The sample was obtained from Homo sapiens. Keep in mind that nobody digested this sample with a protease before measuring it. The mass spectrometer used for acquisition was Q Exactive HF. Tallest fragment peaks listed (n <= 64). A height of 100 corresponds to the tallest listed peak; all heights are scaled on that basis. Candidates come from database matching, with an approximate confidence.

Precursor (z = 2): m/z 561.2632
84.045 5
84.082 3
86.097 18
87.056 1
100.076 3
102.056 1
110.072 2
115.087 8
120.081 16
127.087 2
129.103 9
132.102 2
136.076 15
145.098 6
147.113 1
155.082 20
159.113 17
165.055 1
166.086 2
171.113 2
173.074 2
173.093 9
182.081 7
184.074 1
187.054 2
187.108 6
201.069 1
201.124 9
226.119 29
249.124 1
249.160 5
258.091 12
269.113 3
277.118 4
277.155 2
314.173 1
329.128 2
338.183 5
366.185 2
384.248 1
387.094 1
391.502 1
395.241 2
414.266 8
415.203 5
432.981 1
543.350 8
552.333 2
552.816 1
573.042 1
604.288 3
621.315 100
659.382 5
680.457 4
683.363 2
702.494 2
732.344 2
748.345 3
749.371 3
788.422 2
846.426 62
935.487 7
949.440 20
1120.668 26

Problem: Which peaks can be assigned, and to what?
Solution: 182.08 -> y1, 338.18 -> y2, 621.32 -> y4, 749.37 -> y5, 846.43 -> y6, 949.44 -> y7, 173.09 -> b2, 604.29 -> y4-NH3, 732.34 -> y5-NH3, 415.20 -> y6-NH3++, 155.08 -> b2-H2O, 258.09 -> b3-H2O, 145.10 -> a2, 173.07 -> CP-CO internal, 201.07 -> CP internal, 226.12 -> PQ internal, 329.13 -> CPQ internal, 84.05 -> Q-NH3 immonium, 136.08 -> Y immonium

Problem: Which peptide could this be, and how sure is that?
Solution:
#1 ATCPQPWRY, 99%

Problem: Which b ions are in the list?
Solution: b2.

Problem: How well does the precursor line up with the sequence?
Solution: Error -0.5 ppm vs. calculated m/z 561.2635.

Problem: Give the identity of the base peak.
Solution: Peak at m/z 621.315, assigned y4: the last 4 residues (PWRY), charge 1+.

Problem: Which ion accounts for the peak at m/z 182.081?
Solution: The identity of the m/z 182.081 peak is y1: the last residue (Y), charge 1+.